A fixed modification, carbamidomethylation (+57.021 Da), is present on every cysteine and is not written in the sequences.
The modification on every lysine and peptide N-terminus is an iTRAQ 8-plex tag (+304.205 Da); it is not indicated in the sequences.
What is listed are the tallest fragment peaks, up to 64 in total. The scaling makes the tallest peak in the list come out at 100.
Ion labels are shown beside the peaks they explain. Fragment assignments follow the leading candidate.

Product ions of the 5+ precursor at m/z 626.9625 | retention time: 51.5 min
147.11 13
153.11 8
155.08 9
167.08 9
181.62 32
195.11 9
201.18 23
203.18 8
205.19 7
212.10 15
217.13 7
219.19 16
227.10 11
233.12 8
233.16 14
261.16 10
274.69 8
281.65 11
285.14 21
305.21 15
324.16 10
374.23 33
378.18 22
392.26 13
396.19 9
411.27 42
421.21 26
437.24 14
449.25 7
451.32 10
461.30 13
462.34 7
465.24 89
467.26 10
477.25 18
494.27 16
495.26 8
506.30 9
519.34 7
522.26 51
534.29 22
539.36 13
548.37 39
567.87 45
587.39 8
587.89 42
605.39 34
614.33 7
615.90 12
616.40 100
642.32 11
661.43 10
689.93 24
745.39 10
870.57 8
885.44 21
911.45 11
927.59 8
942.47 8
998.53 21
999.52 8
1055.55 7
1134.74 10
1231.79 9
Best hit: no confident match
Observed mass: 3129.776 Da

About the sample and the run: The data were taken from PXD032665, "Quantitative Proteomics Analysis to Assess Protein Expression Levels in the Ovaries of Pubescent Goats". The biological source of the sample is Capra hircus. Experimental condition: strain: Anhui white goat; material: ovary; itraq mix: prepubertal and pubertal ovaries. For digestion, trypsin was used. Measurements were performed with Q Exactive HF as the instrument.